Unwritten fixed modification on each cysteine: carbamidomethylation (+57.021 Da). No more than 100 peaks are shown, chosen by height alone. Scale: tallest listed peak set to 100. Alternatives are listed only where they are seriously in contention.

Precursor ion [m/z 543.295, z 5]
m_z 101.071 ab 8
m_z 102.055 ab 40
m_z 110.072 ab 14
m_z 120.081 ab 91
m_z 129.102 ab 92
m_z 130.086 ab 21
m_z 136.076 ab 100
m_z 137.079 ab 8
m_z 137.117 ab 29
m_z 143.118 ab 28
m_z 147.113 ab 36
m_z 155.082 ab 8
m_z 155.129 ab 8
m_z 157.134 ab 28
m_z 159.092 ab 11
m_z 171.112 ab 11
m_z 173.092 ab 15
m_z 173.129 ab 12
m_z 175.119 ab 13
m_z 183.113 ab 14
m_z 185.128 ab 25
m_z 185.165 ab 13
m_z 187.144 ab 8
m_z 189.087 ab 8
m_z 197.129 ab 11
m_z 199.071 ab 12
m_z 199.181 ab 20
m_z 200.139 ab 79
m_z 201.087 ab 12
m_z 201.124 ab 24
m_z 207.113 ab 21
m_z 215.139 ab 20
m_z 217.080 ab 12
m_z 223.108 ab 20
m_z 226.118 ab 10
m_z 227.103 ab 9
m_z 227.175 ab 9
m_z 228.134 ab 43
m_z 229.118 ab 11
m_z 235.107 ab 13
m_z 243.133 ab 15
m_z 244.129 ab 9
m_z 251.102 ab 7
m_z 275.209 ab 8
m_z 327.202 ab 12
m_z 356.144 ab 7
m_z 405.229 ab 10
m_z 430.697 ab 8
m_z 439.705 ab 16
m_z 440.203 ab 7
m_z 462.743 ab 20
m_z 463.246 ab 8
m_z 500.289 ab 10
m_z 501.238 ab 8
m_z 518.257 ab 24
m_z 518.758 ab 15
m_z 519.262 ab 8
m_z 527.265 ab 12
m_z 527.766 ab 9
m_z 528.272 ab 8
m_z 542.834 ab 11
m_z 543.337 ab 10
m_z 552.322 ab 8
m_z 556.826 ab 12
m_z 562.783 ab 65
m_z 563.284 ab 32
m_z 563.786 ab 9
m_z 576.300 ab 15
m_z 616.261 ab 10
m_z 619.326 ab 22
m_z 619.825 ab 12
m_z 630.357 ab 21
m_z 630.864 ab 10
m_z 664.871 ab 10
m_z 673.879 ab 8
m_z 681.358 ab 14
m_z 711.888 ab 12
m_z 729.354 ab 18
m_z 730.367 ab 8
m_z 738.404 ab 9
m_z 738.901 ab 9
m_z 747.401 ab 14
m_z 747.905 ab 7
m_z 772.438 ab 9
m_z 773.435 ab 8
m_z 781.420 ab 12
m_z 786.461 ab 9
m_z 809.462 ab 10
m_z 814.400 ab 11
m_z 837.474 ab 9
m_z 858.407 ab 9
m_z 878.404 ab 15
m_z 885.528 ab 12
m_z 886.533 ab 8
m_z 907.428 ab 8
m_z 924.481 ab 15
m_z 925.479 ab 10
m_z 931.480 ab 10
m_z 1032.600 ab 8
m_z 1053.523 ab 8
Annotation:
147.113,y1
275.209,y2
681.358,y5
809.462,y6
405.229,y6++
924.481,y7
462.743,y7++
1053.523,y8
527.265,y8++
562.783,y9++
619.326,y10++
228.134,b2
327.202,b3
673.879,b11++
738.404,b12++
129.102,y1-H2O
130.086,y1-NH3
518.257,y8-H2O++
664.871,b11-H2O++
200.139,a2
102.055,E immonium
120.081,F immonium
136.076,Y immonium
137.079,Y immonium M+1
463.246,y7++ M+1
518.758,y8-H2O++ M+1
519.262,y8-H2O++ M+2
527.766,y8++ M+1
528.272,y8++ M+2
563.284,y9++ M+1
563.786,y9++ M+2
619.825,y10++ M+1
738.901,b12++ M+1
925.479,y7 M+1
Suggested sequence: NLVKKCLELFTELAEDKENYKK
Estimated probability: 0.99
Other possibilities: none
Molecular formula: C121H198N30O38S; Theoretical neutral mass: 2711.4204 Da; Bond coverage: 11 of 21; Protein: Heat shock protein HSP 90-alpha (HSP90AA1, P07900); Species: Homo sapiens; Stretches of unproven order: N1-L2, K4-T11, E18-Y20

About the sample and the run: Sample origin: Homo sapiens. Proteins were digested with trypsin. Method used for fragmentation: HCD.